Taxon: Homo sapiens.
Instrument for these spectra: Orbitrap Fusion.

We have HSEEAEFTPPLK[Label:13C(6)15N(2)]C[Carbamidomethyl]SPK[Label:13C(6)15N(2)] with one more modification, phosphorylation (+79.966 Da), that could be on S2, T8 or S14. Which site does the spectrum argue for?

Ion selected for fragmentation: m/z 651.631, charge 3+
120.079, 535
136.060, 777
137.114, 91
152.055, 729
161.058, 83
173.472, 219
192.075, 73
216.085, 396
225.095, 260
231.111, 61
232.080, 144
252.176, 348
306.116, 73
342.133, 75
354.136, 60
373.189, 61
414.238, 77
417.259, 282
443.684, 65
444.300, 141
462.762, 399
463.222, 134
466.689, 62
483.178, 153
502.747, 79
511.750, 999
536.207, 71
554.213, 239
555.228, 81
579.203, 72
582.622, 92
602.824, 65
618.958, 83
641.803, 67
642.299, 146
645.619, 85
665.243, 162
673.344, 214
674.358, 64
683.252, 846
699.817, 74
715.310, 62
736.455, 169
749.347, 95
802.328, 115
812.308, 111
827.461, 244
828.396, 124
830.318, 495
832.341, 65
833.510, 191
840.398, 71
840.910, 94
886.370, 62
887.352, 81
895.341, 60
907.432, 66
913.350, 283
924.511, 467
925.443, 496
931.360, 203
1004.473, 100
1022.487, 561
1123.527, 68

Result: site S14, HSEEAEFTPPLK[Label:13C(6)15N(2)]C[Carbamidomethyl]S[Phospho]PK[Label:13C(6)15N(2)]. Looking at y8(2+) at 511.750, y7 at 925.443 and y8 at 1022.487, the match is with S14, not with T8. S14 accounts for y8(2+) at 511.750, b6 at 683.252 and y8 at 1022.487, which S2 cannot do.

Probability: 0.99
Ions assigned:
| m/z | ion |
|---|---|
| 120.08 | imm(F) |
| 137.11 | y1-H2O |
| 225.10 | b2 |
| 252.18 | y2 |
| 342.13 | b6(2+) |
| 354.14 | b3 |
| 414.24 | y7-H3PO4(2+) |
| 444.30 | PPLK[Label:13C(6)15N(2)] internal |
| 462.76 | y8-H3PO4(2+) |
| 463.22 | y7(2+) |
| 483.18 | b4 |
| 502.75 | y8-H2O(2+) |
| 511.75 | y8(2+) |
| 536.21 | b5-H2O |
| 554.21 | b5 |
| 579.20 | y4 |
| 618.96 | precursor-H3PO4(3+) |
| 645.62 | precursor-H2O(3+) |
| 665.24 | b6-H2O |
| 683.25 | b6 |
| 715.31 | y5 |
| 802.33 | a7 |
| 812.31 | b7-H2O |
| 827.46 | y7-H3PO4 |
| 828.40 | y6 |
| 830.32 | b7 |
| 907.43 | y7-H2O |
| 913.35 | b8-H2O |
| 924.51 | y8-H3PO4 |
| 925.44 | y7 |
| 931.36 | b8 |
| 1004.47 | y8-H2O |
| 1022.49 | y8 |
| 1123.53 | y9 |